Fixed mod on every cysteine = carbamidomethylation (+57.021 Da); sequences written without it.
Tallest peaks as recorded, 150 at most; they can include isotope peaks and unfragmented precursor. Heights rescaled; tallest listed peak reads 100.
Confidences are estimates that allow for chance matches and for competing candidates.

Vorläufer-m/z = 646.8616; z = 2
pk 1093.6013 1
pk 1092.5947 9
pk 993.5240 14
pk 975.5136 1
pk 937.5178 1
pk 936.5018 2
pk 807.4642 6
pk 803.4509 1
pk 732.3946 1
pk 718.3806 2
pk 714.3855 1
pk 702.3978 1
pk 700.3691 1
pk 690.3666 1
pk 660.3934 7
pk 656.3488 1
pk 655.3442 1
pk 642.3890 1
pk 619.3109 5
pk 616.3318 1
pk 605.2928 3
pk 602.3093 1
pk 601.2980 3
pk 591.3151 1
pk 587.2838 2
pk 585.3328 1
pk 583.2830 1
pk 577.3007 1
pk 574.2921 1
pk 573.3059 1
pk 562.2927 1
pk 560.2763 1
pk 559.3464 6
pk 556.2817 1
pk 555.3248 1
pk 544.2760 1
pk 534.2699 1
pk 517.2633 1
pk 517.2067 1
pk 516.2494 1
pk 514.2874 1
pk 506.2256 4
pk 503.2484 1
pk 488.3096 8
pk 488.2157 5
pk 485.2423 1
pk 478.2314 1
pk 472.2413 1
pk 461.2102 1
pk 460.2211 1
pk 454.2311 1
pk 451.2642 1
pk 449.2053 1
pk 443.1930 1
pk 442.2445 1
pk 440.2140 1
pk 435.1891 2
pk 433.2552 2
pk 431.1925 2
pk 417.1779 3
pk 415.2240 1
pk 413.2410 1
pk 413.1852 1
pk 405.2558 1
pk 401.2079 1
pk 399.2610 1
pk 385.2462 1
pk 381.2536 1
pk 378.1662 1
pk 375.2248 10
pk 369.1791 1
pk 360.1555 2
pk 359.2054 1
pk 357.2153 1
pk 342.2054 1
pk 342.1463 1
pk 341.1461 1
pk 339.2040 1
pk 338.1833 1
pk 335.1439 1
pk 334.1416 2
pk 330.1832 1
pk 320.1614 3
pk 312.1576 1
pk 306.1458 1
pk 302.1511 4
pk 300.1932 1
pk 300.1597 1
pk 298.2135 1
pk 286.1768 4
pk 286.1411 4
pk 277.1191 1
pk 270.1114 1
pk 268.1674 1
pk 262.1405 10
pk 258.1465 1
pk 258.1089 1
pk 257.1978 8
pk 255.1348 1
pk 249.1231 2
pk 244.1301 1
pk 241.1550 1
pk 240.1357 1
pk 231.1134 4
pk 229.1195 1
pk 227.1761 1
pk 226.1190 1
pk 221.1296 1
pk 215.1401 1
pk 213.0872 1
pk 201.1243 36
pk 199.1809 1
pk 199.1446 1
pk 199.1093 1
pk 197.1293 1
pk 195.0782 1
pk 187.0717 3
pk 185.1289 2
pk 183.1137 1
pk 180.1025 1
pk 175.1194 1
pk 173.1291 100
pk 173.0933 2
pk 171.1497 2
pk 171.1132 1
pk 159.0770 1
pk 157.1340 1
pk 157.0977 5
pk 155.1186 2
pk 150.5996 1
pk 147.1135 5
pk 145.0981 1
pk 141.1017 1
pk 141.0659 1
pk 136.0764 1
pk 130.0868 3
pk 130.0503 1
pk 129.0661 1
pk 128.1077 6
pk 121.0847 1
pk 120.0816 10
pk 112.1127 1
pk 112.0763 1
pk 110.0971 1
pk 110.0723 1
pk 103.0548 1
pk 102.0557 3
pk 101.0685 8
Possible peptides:
#1 TVVYIDDVLQK: 85%
#2 none of these: 15%
Precursor mass error: +4.9 ppm | Bond coverage: 3 of 10 | Observed mass: 1291.709 Da
Ions assigned:
* 147.1135 = y1
* 993.5240 = y8
* 1092.5947 = y9
* 201.1243 = b2
* 300.1932 = b3
* 130.0868 = y1-NH3
* 258.1465 = y2-NH3
* 585.3328 = y5-NH3
* 975.5136 = y8-H2O
* 183.1137 = b2-H2O
* 173.1291 = a2
* 171.1497 = internal VV-CO
* 199.1446 = internal VV
* 229.1195 = internal ID
* 136.0764 = Imm-Y
* 1093.6013 = y9 M+1

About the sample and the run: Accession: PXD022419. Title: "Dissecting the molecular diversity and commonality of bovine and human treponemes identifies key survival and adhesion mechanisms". Sample conditions: organism: Treponema sp. T19; material: cell pellet. Proteins were subjected to digestion with trypsin. These spectra were measured on Q Exactive.